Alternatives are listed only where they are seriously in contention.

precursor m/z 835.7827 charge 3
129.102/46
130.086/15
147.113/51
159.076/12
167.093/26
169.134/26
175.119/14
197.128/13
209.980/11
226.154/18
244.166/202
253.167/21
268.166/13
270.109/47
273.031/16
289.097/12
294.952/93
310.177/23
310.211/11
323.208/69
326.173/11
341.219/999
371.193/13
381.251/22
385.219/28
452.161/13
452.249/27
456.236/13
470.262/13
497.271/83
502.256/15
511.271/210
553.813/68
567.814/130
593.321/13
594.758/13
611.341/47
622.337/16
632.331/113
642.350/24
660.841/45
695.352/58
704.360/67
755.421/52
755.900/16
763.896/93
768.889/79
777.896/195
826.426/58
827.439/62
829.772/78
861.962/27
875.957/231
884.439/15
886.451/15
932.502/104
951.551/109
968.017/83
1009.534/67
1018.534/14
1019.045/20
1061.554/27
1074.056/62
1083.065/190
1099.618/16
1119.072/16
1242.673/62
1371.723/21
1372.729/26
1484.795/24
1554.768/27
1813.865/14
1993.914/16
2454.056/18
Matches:
  LRDKQWH(cam)LEGSFPVLATEPPK, probability 0.75
  LRDK(cam)QWHLEGSFPVLATEPPK, probability 0.10
Peaks accounted for, taking the likeliest candidate:
mz,ion
147.113,y1
244.166,y2
341.219,y3
470.262,y4
642.350,y6
755.421,y7
951.551,y9
593.321,y11²⁺
1242.673,y12
1371.723,y13
1484.795,y14
385.219,b3
827.439,b6
511.271,b7²⁺
567.814,b8²⁺
632.331,b9²⁺
660.841,b10²⁺
704.360,b11²⁺
1554.768,b12
777.896,b12²⁺
826.426,b13²⁺
875.957,b14²⁺
932.502,b15²⁺
968.017,b16²⁺
1018.534,b17²⁺
1083.065,b18²⁺
129.102,y1-H2O
130.086,y1-NH3
226.154,y2-H2O
323.208,y3-H2O
452.249,y4-H2O
253.167,b2-NH3
502.256,b7-H2O²⁺
695.352,b11-H2O²⁺
768.889,b12-H2O²⁺
1009.534,b17-H2O²⁺
1074.056,b18-H2O²⁺
829.772,precursor-H2O³⁺
169.134,internal PV-CO
197.128,internal PV
310.211,internal PVL
381.251,internal PVLA
611.341,internal PVLATE
1372.729,y13+i

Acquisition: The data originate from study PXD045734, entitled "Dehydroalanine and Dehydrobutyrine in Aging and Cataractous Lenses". The sample was prepared from Homo sapiens. Sample details: material: lens fiber cells; extract: urea-insoluble fraction; lens region: cortex. Cleaved with trypsin. Instrument: Q Exactive; fragmentation: HCD.